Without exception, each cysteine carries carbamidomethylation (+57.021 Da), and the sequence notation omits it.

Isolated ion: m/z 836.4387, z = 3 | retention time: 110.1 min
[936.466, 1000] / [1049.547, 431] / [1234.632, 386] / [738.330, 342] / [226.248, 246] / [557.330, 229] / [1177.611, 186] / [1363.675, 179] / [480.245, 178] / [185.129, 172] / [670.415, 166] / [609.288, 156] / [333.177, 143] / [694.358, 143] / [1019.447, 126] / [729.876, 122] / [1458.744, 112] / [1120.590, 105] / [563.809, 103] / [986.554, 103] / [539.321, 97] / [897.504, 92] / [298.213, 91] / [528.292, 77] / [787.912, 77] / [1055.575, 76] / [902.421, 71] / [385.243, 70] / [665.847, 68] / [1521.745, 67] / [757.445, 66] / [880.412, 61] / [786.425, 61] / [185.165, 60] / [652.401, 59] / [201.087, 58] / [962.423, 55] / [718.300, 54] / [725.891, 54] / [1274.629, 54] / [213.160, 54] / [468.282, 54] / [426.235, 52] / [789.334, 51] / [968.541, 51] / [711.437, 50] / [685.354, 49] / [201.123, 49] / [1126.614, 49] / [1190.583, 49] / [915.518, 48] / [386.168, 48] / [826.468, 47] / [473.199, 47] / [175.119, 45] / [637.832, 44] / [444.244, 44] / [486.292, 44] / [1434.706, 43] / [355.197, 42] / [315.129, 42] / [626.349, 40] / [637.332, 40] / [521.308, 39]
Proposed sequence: LAISTALSSAASAEGGAIVVEEFGEK - 0.99
Modifications: none
Monoisotopic mass: 2506.2803 Da
Mass error: +5.6 ppm
Intensity explained: 72%
Cleavages seen: 20 of 25
Residues whose order the peaks leave open: L1-A2, S9-A10, G24-K26
Annotation: 185.129 b2, 185.165 internal IV-CO, 201.087 internal AE, 201.123 internal IS, 213.160 internal IV, 298.213 b3, 315.129 internal AEGG, 333.177 y3, 385.243 b4, 468.282 b5-H2O, 480.245 y4, 486.292 b5, 539.321 b6-H2O, 557.330 b6, 609.288 y5, 652.401 b7-H2O, 670.415 b7, 738.330 y6, 757.445 b8, 826.468 b9-H2O, 897.504 b10-H2O, 915.518 b10, 936.466 y8, 968.541 b11-H2O, 986.554 b11, 1049.547 y9, 1055.575 b12-H2O, 1120.590 y10, 1126.614 b13-H2O, 1177.611 y11, 1234.632 y12, 1363.675 y13, 1434.706 y14, 1458.744 b17, 1521.745 y15

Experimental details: Taxon: Arabidopsis thaliana. Conditions of this sample: strain: Col-0; genotype: wild type; material: shoot; treatment: abscisic acid (ABA); dose: 50 µM; time: 90 min; extract: phosphopeptide enrichment (HAMMOC). Proteins were digested with trypsin. Fragmentation was carried out by HCD, with Q Exactive as the instrument.